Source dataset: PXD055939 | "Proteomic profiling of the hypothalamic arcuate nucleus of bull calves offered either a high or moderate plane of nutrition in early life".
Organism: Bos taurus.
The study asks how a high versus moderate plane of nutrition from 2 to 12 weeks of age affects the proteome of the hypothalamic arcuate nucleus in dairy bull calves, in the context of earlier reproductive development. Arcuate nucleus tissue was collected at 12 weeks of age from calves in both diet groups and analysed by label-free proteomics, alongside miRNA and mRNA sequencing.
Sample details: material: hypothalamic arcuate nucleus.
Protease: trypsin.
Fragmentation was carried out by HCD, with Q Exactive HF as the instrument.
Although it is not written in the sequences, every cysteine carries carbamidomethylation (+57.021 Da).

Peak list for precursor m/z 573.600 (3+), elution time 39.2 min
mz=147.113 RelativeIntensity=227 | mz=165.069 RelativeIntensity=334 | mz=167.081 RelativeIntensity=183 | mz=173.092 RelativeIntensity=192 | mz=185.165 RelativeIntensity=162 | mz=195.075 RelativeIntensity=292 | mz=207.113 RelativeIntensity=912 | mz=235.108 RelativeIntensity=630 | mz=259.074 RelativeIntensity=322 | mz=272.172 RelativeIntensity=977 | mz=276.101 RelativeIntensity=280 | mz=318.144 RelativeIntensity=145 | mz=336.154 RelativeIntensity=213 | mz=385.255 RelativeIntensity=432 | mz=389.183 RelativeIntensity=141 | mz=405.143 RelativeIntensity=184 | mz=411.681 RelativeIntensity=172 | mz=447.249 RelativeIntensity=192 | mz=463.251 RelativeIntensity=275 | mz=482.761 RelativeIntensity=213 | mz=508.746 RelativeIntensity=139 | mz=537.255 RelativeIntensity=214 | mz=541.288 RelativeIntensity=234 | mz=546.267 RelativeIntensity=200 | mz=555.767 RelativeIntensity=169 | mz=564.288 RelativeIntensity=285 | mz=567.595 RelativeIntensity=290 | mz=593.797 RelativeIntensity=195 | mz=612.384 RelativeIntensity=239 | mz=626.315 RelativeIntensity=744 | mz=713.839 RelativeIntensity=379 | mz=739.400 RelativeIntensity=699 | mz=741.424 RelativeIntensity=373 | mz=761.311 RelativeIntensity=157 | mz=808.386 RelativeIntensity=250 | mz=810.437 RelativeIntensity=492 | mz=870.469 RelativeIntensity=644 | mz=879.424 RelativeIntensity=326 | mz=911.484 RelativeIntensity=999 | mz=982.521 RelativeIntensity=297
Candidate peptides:
  QM[Oxidation]QEIGHAYYTAYK [99%]
Monoisotopic mass: 1717.7770 Da | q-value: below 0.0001 | Neutral mass: 1717.778 Da | Order taken from the database: Q1-M2, Q3-E4, Y9-Y13
What each peak is: y1 = 147.113; b2-NH3 = 259.074; b2 = 276.101; int(M[Oxidation]QE) = 405.143; b7-H2O++ = 411.681; y8++ = 508.746; y9++ = 537.255; p-H2O+++ = 567.595; y10++ = 593.797; y12-NH3++ = 713.839; y6 = 808.386; y7 = 879.424
Likely also present: YATALYSAASK, 2+, precursor 573.30. Ions: b2 = 235.108; b3 = 336.154; y5 = 463.251; y6 = 626.315; y7 = 739.400; y8 = 810.437; y9 = 911.484; y10 = 982.521